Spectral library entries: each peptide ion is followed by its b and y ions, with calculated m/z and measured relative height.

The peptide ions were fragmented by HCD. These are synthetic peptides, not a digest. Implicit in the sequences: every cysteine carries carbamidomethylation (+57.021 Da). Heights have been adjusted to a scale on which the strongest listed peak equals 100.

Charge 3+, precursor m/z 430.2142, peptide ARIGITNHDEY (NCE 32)
182.081 48 y1+
228.146 16 b2+
306.695 4 b6++
341.230 4 b3+
398.251 90 b4+
432.246 15 b8++
489.759 100 b9++
511.335 33 b5+
554.281 26 b10++
563.210 9 y4+
612.383 7 b6+
677.253 6 y5+
726.426 36 b7+
778.300 8 y6+

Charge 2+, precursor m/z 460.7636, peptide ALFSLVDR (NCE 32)
175.119 25 y1+
185.128 29 b2+
290.146 5 y2+
332.197 2 b3+
368.703 2 y6++
389.214 20 y3+
502.298 29 y4+
589.330 75 y5+
736.399 100 y6+
849.483 2 y7+

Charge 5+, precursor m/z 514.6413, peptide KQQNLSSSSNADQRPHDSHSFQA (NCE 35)
218.114 24 y2+
250.135 12 b4++
257.161 10 b2+
306.677 12 b5++
350.193 17 b6++
365.182 5 y3+
385.219 26 b3+
437.206 7 y11+++
499.262 100 b4+
537.242 7 y14+++
566.252 10 y15+++
591.276 2 y10++
595.263 5 y16+++
612.346 19 b5+
624.274 7 y17+++
653.284 5 y18+++
655.305 14 y11++
676.305 5 y6+
699.378 2 b6+
712.819 10 y12++
748.337 12 y13++
805.359 12 y14++
848.875 14 y15++
892.391 12 y16++

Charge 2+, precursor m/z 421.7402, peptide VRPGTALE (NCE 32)
148.060 53 y1+
256.177 13 b2+
261.145 13 y2+
291.672 4 b6++
348.214 2 b7++
511.299 13 b5+
582.336 100 b6+
587.304 5 y6+
695.420 26 b7+
743.405 1 y7+

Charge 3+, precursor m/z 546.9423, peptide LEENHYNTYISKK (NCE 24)
147.113 5 y1+
243.134 31 b2+
362.240 7 y3+
450.696 5 b7++
475.324 17 y4+
501.220 5 b8++
508.774 5 y8++
577.304 7 y9++
623.278 5 b5+
634.325 10 y10++
638.387 10 y5+
698.846 100 y11++
739.435 7 y6+
763.368 79 y12++
853.478 5 y7+
1001.432 5 b8+
1016.541 2 y8+

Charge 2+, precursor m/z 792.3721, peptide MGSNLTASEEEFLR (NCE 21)
175.119 11 y1+
189.069 3 b2+
276.101 4 b3+
288.203 6 y2+
390.144 10 b4+
435.271 10 y3+
503.228 37 b5+
564.314 7 y4+
604.276 16 b6+
654.825 3 y11++
675.313 15 b7+
693.357 13 y5+
698.341 6 y12++
726.852 6 y13++
762.345 4 b8+
822.399 16 y6+
891.388 4 b9+
909.431 59 y7+
980.468 59 y8+
1020.430 3 b10+
1081.516 100 y9+
1149.473 3 b11+
1194.600 14 y10+
1296.541 3 b12+
1308.643 4 y11+
1409.625 3 b13+
1452.697 1 y13+

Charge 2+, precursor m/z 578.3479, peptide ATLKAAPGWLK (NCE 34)
147.113 39 y1+
173.092 17 b2+
260.197 28 y2+
414.271 5 b4+
435.763 26 y8++
446.276 7 y3+
448.753 2 b9++
485.308 17 b5+
492.305 11 y9++
503.298 6 y4+
542.829 7 y10++
556.345 23 b6+
600.350 100 y5+
671.388 42 y6+
710.420 24 b8+
742.425 92 y7+
870.520 52 y8+
896.499 25 b9+
983.604 14 y9+
1009.583 5 b10+